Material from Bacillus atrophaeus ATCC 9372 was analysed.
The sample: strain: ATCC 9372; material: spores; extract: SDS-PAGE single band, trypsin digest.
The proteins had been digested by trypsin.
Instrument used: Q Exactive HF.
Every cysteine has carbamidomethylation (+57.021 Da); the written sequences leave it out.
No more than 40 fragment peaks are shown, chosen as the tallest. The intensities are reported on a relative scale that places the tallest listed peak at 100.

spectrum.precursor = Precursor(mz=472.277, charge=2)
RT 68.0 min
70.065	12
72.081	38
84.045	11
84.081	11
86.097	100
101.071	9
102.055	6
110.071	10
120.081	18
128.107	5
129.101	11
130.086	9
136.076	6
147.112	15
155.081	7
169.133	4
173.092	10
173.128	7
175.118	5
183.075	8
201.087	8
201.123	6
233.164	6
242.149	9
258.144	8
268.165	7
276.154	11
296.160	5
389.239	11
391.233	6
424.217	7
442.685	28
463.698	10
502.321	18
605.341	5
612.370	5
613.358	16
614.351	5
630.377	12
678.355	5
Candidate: EAIQLLEK
Match confidence: very high
Mods: none; Elemental formula: C42H74N10O14; Calculated mass: 942.5386 Da; Intensity explained: 61%; Cleavages seen: 6 of 7; From protein: Cystine ABC transporter (ATP-binding protein) (BATR1942_20470, A0ABM5M484); Observed mass: 942.539 Da; Order not fixed by the main ion series: E1-A2
Fragment matches:
84.05	E-H2O immonium
84.08	K-NH3 immonium
86.10	L/I immonium
101.07	Q immonium
102.06	a1
129.10	y1-H2O
130.09	y1-NH3
147.11	y1
173.09	a2
183.08	b2-H2O
201.09	b2
242.15	int IQ
258.14	y2-H2O
276.15	y2
296.16	b3-H2O
389.24	y3
424.22	b4-H2O
502.32	y4
612.37	y5-H2O
613.36	y5-NH3
630.38	y5